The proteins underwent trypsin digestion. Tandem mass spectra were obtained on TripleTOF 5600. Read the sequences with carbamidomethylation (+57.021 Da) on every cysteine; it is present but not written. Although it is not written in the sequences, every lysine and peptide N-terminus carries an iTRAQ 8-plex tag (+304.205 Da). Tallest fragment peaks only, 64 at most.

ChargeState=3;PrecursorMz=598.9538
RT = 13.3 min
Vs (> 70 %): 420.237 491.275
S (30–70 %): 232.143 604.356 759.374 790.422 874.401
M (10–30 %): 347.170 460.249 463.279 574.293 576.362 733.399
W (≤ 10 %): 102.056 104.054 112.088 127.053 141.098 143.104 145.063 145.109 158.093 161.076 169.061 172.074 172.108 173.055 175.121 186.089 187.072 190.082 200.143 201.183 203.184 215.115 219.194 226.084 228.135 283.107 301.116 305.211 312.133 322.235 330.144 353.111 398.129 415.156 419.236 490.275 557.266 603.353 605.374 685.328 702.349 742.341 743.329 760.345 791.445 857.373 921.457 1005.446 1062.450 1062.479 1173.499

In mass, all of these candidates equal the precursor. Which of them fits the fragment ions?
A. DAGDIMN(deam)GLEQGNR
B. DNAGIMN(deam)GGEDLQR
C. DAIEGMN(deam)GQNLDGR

C = DAIEGMN(deam)GQNLDGR. The matched b and y ions number 3 for A, 2 for B and 16 for C.

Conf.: 99%
Ion assignments: 104.054 immonium M, 112.088 immonium R-NH3, 158.093 y1-NH3, 169.061 int EG-H2O, 173.055 int N(deam)G, 175.121 y1, 186.089 int GQ, 187.072 int EG, 215.115 y2-NH3, 228.135 int NL, 232.143 y2, 305.211 tag ion, 330.144 y3-NH3, 347.170 y3, 415.156 int N(deam)GQN, 420.237 b1, 460.249 y4, 463.279 a2, 491.275 b2, 557.266 y5-NH3, 574.293 y5, 576.362 a3, 604.356 b3, 685.328 y6-NH3, 702.349 y6, 733.399 b4, 742.341 y7-NH3, 759.374 y7, 790.422 b5, 857.373 y8-NH3, 874.401 y8, 921.457 b6, 1005.446 y9, 1062.450 y10, 1173.499 y11-H2O